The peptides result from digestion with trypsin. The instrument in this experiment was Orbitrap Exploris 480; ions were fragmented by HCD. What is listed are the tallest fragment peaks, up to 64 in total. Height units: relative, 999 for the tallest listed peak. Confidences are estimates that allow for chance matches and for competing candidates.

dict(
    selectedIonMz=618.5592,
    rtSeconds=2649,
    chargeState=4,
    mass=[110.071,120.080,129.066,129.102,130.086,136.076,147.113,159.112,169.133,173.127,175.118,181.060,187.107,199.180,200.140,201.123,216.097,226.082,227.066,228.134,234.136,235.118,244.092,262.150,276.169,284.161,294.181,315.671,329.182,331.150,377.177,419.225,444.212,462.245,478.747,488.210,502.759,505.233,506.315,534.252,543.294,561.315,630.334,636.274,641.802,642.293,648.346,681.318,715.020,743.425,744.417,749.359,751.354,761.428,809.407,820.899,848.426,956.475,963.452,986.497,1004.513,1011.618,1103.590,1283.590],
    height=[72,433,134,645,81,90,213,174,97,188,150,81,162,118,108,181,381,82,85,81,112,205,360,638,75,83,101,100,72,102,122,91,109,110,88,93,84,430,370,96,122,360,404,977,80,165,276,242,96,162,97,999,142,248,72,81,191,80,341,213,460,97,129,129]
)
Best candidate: TNLFENIKEVPN[Deamidated]DFKFDNSAK, probability 55% / TNLFENIKEVPNDFKFDNSAK as its M+1 isotope, probability 30%
Either deamidation, or the instrument picked a heavier isotope.
Peak identities for the leading candidate: y1 = 147.11, y4 = 419.23, y5 = 534.25, y6 = 681.32, y7 = 809.41, y8 = 956.48, y8 2+ = 478.75, y11 = 1283.59, y11 2+ = 642.29, y18 3+ = 715.02, b2 = 216.10, b3 = 329.18, y1-H2O = 129.10, y1-NH3 = 130.09, y2-H2O = 200.14, y2-NH3 = 201.12, b13-H2O 2+ = 749.36, imm. F = 120.08